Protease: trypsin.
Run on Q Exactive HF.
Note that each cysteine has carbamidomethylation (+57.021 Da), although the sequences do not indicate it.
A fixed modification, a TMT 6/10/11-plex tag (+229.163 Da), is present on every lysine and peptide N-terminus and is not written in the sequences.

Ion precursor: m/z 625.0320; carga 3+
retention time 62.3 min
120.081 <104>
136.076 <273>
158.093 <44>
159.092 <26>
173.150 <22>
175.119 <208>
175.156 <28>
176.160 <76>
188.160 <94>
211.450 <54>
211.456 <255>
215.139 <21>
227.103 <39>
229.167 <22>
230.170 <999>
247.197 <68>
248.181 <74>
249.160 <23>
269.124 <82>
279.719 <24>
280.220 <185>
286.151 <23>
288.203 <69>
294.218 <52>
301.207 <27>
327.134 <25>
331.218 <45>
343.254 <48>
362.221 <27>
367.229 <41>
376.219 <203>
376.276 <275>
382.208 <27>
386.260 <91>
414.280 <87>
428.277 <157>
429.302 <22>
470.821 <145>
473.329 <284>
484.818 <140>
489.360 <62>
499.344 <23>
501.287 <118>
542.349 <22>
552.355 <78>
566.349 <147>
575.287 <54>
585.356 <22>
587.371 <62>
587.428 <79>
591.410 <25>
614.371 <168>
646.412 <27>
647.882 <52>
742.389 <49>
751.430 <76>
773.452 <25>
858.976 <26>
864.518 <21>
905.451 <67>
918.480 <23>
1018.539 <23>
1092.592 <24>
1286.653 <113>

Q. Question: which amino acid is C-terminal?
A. Arginine, R.

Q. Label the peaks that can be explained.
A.
mz,ion
175.119,y1
742.389,y5
905.451,y6
1018.539,y7
1286.653,y10
587.428,b1
294.218,b1(2+)
428.277,b4(2+)
484.818,b5(2+)
566.349,b6(2+)
647.882,b7(2+)
158.093,y1-NH3
286.151,y2-NH3
269.124,internal-PGN
382.208,internal-PGNI
136.076,immonium Y
230.170,tag ion

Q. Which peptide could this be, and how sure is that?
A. KPGNIYYLYQR
Probability correct: 99%
Close rivals: none in contention

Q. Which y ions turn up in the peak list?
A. y1, y5, y6, y7 and y10.

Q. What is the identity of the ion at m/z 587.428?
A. m/z 587.428, ion b1, the first residue (K), charge 1+.

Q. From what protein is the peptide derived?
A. Uncharacterized protein C1orf50 homolog (Q5EBG8), residues 115 to 125.